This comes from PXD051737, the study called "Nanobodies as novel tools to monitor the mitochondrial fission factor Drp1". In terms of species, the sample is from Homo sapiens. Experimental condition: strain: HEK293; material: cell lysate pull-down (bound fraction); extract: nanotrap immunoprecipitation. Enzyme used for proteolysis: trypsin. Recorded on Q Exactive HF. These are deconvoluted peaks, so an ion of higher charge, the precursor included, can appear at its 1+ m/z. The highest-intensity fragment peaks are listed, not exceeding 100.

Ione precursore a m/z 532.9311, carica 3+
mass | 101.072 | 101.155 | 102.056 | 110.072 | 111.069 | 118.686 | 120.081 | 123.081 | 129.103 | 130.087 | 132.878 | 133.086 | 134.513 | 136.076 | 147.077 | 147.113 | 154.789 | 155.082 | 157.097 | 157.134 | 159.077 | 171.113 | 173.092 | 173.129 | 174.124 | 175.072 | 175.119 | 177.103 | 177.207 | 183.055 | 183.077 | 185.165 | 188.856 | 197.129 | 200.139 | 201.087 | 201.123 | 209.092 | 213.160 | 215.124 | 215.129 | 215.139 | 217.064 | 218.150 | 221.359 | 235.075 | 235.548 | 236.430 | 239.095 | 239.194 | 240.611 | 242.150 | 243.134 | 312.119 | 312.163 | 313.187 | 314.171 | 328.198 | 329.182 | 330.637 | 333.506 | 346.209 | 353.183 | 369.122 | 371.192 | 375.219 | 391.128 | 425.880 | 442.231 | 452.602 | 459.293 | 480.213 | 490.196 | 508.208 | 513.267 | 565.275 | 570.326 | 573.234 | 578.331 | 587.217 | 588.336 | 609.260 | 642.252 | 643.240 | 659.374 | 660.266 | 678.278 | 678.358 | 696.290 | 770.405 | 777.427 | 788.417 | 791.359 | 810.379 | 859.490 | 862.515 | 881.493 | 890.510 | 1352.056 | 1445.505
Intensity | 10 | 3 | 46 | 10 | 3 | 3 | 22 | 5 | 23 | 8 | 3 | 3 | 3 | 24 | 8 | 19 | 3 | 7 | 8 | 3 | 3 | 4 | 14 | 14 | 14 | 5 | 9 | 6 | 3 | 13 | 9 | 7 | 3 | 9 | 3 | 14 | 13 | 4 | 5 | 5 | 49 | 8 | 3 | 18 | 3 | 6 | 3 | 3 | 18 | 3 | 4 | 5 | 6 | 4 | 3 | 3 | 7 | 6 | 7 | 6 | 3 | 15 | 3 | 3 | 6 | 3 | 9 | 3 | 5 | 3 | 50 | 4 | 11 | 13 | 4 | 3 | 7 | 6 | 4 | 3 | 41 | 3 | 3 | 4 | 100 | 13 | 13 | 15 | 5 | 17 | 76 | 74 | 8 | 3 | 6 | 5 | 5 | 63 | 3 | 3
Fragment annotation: 147.113 -> y_1, 218.150 -> y_2, 346.209 -> y_3, 459.293 -> y_4, 588.336 -> y_5, 659.374 -> y_6, 788.417 -> y_7, 175.072 -> b_2, 508.208 -> b_5, 609.260 -> b_6, 696.290 -> b_7, 129.103 -> y_1-H2O, 130.087 -> y_1-NH3, 200.139 -> y_2-H2O, 201.123 -> y_2-NH3, 328.198 -> y_3-H2O, 329.182 -> y_3-NH3, 570.326 -> y_5-H2O, 770.405 -> y_7-H2O, 391.128 -> b_4-H2O, 490.196 -> b_5-H2O, 678.278 -> b_7-H2O, 791.359 -> b_8-H2O, 147.077 -> a_2, 480.213 -> a_5, 313.187 -> internal LQA, 314.171 -> internal LEA, 353.183 -> internal ELQ-H2O, 371.192 -> internal ELQ, 442.231 -> internal AELQ, 101.072 -> immonium Q, 102.056 -> immonium E
Call: SSM(+15.99)SVTSLEAELQAK
Estimated probability: 99%
PTMs: oxidation on M3
Precursor error: +0.1 ppm
Matched intensity: 48%
Protein: Sideroflexin-1 (SFXN1, Q9H9B4)
Protein's organism: Homo sapiens
Measured neutral mass: 1595.771 Da
Order taken from the database: M3-V5